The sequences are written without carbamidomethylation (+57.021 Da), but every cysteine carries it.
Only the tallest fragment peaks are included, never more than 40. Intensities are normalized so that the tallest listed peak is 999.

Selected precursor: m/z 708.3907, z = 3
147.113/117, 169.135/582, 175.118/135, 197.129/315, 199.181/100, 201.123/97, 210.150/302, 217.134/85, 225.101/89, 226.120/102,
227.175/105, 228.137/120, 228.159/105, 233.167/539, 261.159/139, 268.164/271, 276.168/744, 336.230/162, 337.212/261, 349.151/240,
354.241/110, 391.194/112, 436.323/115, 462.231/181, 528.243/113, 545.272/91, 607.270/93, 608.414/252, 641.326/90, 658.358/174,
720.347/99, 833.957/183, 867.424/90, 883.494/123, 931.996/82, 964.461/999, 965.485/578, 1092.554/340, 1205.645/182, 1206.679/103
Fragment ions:
| m/z | ion |
|---|---|
| 964.461 | y8 |
| 276.168 | y2 |
| 169.135 | PV-CO internal |
| 233.167 | a2 |
| 1092.554 | y9 |
| 197.129 | PV internal |
| 268.164 | PVA internal |
| 349.151 | AYN internal |
| 833.957 | y14 2+ |
| 1205.645 | y10 |
| 462.231 | AYNL internal |
| 658.358 | PVAYNL internal |
| 261.159 | b2 |
| 175.118 | y1 |
| 883.494 | y15 2+ |
| 391.194 | y3 |
| 227.175 | LI internal |
| 199.181 | LI-CO internal |
| 720.347 | y6 |
| 201.123 | LS internal |
| 607.270 | y5 |
| 545.272 | PVAYN internal |
| 867.424 | y7 |
| 931.996 | y16 2+ |
Leading candidate: LFPVAYNLIKPFLSEDTR
Conf.: confident
Formula: C101H155N23O27 | Theoretical neutral mass: 2122.1463 Da | Precursor error: +1.9 ppm | Share of listed intensity explained: 69% | Bonds covered: 12 of 17 | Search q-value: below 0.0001

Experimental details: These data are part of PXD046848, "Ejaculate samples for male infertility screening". The sample is from Homo sapiens. Experimental condition: material: whole ejaculate; clinical group: healthy normozoospermic fertile. The peptides result from digestion with trypsin. Acquired on Q Exactive HF.